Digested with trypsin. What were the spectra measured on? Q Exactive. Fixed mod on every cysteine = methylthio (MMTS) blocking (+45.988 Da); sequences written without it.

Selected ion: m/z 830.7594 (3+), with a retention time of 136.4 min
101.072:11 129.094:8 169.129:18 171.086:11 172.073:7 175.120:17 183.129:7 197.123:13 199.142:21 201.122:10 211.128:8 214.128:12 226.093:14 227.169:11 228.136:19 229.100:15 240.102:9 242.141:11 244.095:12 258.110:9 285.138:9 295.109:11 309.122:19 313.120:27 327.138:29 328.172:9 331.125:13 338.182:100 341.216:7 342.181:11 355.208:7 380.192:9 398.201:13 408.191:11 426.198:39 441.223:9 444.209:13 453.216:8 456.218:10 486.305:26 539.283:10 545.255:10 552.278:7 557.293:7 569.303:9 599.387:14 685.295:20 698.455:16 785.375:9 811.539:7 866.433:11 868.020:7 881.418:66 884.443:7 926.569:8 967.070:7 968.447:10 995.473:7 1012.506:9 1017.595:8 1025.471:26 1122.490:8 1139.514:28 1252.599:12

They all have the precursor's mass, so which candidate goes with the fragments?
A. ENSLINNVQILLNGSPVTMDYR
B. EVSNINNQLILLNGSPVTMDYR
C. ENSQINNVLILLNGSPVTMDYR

A. Compare the matched b and y ions: 15 for A, 10 for B and 12 for C.

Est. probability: 99%
Peak labels: 338.182 is y2, 881.418 is y7, 426.198 is b4-H2O, 1139.514 is y10, 1025.471 is y9, 685.295 is y5, 228.136 is internal IN, 175.120 is y1, 331.125 is b3, 444.209 is b4, 1252.599 is y11, 244.095 is b2, 101.072 is imm(Q), 866.433 is b8-H2O, 201.122 is internal SL, 968.447 is y8, 456.218 is internal NNVQ, 539.283 is b5-H2O, 785.375 is b7, 1012.506 is b9, 1122.490 is y10-NH3, 341.216 is internal LIN, 995.473 is b9-NH3, 172.073 is internal NG, 557.293 is b5, 884.443 is b8